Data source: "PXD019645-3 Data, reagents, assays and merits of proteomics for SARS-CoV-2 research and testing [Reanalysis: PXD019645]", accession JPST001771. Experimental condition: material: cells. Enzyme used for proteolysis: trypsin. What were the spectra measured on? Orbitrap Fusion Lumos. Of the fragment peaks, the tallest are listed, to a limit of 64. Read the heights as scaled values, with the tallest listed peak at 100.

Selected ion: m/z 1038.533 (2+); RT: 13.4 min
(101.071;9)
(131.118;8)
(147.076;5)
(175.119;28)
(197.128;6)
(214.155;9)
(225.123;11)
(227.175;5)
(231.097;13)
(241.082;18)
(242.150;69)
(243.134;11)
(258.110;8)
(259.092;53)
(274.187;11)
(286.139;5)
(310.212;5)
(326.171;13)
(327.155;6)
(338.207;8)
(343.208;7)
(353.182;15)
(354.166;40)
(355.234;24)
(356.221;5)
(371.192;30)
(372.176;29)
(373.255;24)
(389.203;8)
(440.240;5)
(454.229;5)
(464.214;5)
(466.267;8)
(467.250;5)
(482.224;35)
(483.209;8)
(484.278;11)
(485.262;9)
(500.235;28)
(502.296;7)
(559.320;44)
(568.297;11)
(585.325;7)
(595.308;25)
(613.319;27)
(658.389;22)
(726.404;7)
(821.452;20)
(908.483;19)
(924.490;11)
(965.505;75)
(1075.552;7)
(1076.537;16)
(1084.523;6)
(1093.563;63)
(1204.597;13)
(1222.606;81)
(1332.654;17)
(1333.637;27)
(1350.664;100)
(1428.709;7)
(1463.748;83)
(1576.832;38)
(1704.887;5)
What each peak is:
- y1 +R, 175.12
- y2 +V, 274.19
- y3 +V, 373.26
- y4 +E, 502.30
- y5 +G, 559.32
- y6 +V, 658.39
- y7 +Y, 821.45
- y8 +S, 908.48
- y9 +G, 965.51
- y10 +Q, 1093.56
- y11 +E, 1222.61
- y12 +Q, 1350.66
- y13 +L, 1463.75
- y14 +L, 1576.83
- y15 +Q, 1704.89
- b2 +EE, 259.09
- b3 +L, 372.18
- b4 +Q, 500.24
- b5 +L, 613.32
- b6 +L, 726.40
- y10-H2O, 1075.55
- y10-NH3, 1076.54
- y11-H2O, 1204.60
- y12-H2O, 1332.65
- y12-NH3, 1333.64
- b2-H2O, 241.08
- b3-H2O, 354.17
- b4-H2O, 482.22
- b4-NH3, 483.21
- b5-H2O, 595.31
- a2, 231.10
- a5, 585.33
- internal-LQ-CO, 214.16
- internal-EL-H2O, 225.12
- internal-LL, 227.18
- internal-LQ, 242.15
- internal-EL, 243.13
- internal-QE, 258.11
- internal-VGE, 286.14
- internal-ELQ-H2O, 353.18
- internal-LQL, 355.23
- internal-ELQ, 371.19
- internal-ELQL, 484.28
- imm Q, 101.07
Candidate: EELQLLQEQGSYVGEVVR (0.99)
Modified residues: none; Monoisotopic mass: 2075.0535 Da; Intensity explained: 89%; Measured neutral mass: 2075.051 Da